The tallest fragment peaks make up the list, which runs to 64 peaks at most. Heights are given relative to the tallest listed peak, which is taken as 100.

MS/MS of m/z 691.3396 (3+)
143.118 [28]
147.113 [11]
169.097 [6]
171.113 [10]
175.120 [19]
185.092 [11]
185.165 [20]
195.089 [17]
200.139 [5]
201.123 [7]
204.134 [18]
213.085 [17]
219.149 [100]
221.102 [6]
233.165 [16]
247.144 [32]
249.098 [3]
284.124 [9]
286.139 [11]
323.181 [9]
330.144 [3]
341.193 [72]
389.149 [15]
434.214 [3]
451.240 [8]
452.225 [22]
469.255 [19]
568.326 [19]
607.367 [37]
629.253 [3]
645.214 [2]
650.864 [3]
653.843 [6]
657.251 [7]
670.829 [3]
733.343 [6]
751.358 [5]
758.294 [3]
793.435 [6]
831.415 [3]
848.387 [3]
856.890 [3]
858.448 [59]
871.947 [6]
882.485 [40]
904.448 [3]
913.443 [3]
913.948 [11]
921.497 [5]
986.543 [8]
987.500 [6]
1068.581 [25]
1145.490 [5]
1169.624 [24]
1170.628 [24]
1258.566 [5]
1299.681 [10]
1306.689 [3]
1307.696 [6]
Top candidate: VFLDC(+57.02)MHTSVSNLVQHGK
P(correct): 99%
Chemical formula: C89H142N26O27S2
Precursor error: -0.5 ppm
Matched intensity: 56%
Backbone bonds with an ion: 11 of 17
Precursor neutral mass: 2070.997 Da
Stretches of unproven order: V1-F2, D4-M6, S9-V10, S11-L13
Fragment annotation: {"y1": 147.113, "int HG": 195.089, "y2": 204.134, "a2": 219.149, "b2": 247.144, "y3-H2O": 323.181, "y3": 341.193, "int LDC(+57.02)": 389.149, "y4-H2O": 451.240, "y4-NH3": 452.225, "y4": 469.255, "y5": 568.326, "y12(2+)": 653.843, "y15-NH3(2+)": 848.387, "y15(2+)": 856.890, "y8": 882.485, "y16-H2O(2+)": 904.448, "y16(2+)": 913.443, "y10": 1068.581, "y11": 1169.624, "y11 iso1": 1170.628, "y12": 1306.689}

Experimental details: In terms of species, the sample is from Arabidopsis thaliana. Sample conditions: strain: Col-0; material: roots; treatment: naphthyl acetic acid; dose: 5 µM; time: 3 days after treatment (17 days growth); medium: 0.3x Murashige and Skoog, 1% sucrose, liquid; extract: anti-GFP co-immunoprecipitation of crosslinked microsomes. The proteins had been digested by trypsin. Acquisition instrument: Q Exactive.